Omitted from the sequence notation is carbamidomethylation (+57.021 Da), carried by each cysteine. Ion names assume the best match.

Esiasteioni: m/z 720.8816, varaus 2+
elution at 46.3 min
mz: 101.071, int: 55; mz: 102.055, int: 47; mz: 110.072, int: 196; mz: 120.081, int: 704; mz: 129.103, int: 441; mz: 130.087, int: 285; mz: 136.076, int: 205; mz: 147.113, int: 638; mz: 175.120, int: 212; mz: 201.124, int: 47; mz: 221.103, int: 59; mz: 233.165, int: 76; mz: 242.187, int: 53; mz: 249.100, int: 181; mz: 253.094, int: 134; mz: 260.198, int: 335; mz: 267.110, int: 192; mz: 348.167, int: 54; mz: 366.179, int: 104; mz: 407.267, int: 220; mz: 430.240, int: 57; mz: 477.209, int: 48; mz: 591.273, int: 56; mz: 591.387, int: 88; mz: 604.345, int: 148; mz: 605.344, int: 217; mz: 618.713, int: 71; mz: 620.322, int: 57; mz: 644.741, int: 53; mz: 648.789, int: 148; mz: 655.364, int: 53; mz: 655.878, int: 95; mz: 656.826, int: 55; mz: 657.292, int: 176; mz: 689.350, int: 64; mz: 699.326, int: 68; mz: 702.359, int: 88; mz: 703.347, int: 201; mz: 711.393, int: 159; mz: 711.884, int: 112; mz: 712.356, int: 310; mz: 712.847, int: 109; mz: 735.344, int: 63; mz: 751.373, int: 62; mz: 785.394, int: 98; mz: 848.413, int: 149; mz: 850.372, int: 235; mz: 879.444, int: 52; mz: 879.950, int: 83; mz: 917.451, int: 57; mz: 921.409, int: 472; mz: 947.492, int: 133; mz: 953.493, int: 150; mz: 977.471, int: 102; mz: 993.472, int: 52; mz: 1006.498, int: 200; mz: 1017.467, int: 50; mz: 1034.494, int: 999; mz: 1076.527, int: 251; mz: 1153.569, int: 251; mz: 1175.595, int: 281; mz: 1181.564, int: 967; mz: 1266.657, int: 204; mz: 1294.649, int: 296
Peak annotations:
m/z 147.113: y1
m/z 260.198: y2
m/z 407.267: y3
m/z 591.387: y5
m/z 620.322: b5
m/z 735.344: b6
m/z 850.372: b7
m/z 921.409: b8
m/z 1034.494: b9
m/z 1181.564: b10
m/z 1294.649: b11
m/z 129.103: y1-H2O
m/z 130.087: y1-NH3
m/z 242.187: y2-H2O
m/z 1017.467: b9-NH3
m/z 1006.498: a9
m/z 1153.569: a10
m/z 1266.657: a11
m/z 120.081: imm F
m/z 136.076: imm Y
Proposed peptide: NSYVRDDAIFIK (secure)
Chemical formula: C65H101N17O20
Theoretical neutral mass: 1439.7409 Da
Error: +5.4 ppm
Explained intensity: 57%
Cleavages seen: 7 of 11
Protein: TNF receptor-associated factor 2 (TRAF2, Q12933)
Protein positions: 482-493
Observed mass: 1439.749 Da
Order not shown by the fragments: N1-R5

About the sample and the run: The sample was prepared from Homo sapiens. Experimental condition: strain: HEK293T; material: cells; genotype: overexpression of Flag-tagged human RIPK1; treatment: anti-Flag pull-down of Flag-RIPK1; extract: anti-Flag immunoprecipitate, in-gel tryptic digest. Proteolysis was carried out with trypsin. The peptide ions were fragmented by HCD; the mass spectrometer was Orbitrap Fusion.